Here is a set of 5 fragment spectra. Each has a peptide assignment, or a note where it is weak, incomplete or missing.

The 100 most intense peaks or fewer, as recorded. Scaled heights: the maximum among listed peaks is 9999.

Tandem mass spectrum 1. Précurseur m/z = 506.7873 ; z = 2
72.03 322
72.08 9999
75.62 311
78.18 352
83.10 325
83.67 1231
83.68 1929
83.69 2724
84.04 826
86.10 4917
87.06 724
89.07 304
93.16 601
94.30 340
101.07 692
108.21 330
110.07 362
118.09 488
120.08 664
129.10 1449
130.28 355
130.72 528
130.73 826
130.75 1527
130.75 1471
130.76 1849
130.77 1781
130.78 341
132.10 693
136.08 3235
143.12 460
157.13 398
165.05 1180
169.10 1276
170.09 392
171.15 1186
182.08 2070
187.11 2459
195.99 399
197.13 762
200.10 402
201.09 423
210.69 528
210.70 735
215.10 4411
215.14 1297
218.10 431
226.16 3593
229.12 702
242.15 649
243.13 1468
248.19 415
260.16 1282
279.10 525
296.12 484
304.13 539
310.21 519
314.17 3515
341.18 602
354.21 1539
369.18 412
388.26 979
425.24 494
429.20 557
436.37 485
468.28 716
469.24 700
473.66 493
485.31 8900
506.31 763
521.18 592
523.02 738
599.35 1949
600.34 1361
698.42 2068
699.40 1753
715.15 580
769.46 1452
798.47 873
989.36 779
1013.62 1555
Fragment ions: Imm-V = 72.08, Imm-Q-NH3 = 84.04, Imm-L/I = 86.10, Imm-Q = 101.07, y1 = 132.10, a2 = 187.11, b2 = 215.10, internal PK = 226.16, y2-H2O = 242.15, y2-NH3 = 243.13, y2 = 260.16, b3 = 314.17, internal DPK = 341.18, internal PKQ = 354.21, y3 = 388.26, internal DVVD = 429.20, y4-NH3 = 468.28, internal DPKQ = 469.24, y4 = 485.31, y5 = 600.34, y6 = 699.40, y7 = 798.47
Sequence: VDVVDPKQL [secure]
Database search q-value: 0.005 | Taxon: Homo sapiens

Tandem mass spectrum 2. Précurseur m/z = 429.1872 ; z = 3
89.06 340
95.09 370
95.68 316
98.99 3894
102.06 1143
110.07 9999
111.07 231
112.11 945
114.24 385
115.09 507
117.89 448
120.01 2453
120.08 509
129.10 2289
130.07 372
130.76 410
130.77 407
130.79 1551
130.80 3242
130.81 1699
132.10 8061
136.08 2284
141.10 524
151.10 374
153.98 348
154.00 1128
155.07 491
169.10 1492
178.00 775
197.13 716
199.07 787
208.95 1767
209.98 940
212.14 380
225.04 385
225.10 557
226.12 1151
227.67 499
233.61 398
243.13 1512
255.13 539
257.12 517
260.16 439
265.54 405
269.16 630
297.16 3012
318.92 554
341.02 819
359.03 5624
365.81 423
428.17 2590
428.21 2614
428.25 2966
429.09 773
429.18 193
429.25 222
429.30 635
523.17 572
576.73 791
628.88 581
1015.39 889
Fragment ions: none
Sequence: no peptide assigned

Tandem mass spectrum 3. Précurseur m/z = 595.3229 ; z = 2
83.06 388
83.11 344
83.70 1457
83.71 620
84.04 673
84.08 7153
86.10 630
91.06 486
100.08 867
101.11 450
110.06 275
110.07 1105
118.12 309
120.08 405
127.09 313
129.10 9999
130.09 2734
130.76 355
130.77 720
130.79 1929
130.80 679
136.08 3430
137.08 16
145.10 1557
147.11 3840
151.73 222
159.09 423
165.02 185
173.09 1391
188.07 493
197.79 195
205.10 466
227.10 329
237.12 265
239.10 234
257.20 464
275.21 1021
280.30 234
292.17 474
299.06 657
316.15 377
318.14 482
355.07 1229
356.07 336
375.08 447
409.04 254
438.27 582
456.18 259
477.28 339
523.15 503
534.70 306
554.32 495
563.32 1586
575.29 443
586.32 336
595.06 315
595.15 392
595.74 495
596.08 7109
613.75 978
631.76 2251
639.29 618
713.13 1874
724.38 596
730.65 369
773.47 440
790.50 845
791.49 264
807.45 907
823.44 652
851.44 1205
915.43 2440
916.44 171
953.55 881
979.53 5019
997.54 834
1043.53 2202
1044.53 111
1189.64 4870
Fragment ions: none
Sequence: no confident match

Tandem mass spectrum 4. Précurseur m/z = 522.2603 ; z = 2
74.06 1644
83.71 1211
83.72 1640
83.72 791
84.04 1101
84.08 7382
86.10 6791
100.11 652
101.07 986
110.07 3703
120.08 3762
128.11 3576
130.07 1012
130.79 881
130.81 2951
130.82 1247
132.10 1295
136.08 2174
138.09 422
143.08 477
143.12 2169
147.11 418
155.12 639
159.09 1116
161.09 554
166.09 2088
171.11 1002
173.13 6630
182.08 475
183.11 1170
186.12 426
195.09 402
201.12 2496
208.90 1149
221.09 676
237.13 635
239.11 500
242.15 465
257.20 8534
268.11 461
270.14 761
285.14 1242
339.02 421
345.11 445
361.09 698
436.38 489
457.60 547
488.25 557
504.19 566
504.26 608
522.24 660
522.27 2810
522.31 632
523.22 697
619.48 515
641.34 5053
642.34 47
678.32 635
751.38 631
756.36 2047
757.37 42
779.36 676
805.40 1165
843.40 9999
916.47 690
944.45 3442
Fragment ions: Imm-T = 74.06, Imm-F = 120.08, Imm-Y = 136.08, y1 = 166.09, a2 = 173.13, b2-H2O = 183.11, b2 = 201.12, b3-H2O = 270.14, y5 = 641.34, y5 iso1 = 642.34, a7 = 751.38, y6 = 756.36, y6 iso1 = 757.37, b7 = 779.36, y7 = 843.40, y8 = 944.45
Sequence: VTSDGRYVF [secure]
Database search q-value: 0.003 | Taxon: Homo sapiens

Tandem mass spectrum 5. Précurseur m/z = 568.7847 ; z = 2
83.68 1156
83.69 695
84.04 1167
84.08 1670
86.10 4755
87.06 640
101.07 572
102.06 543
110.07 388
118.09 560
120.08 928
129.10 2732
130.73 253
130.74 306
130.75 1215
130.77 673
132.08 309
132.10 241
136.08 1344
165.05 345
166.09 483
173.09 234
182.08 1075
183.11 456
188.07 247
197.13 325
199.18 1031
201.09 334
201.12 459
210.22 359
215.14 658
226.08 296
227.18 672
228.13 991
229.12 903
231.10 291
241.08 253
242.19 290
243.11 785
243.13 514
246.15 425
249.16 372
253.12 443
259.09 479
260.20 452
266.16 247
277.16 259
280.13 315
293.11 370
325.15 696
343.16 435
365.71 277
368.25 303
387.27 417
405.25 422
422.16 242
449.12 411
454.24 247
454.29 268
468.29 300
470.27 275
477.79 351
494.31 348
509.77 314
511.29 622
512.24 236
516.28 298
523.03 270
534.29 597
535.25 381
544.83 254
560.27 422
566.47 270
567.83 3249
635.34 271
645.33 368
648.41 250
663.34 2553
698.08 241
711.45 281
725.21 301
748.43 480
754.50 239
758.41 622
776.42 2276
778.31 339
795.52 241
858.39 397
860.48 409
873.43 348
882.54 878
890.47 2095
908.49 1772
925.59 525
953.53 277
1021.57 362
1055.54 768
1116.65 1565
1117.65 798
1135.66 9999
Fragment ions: none
Sequence: no reliable match

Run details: In terms of species, the sample is from Homo sapiens. The peptides were not produced by a protease digestion step. Measured on Q Exactive HF.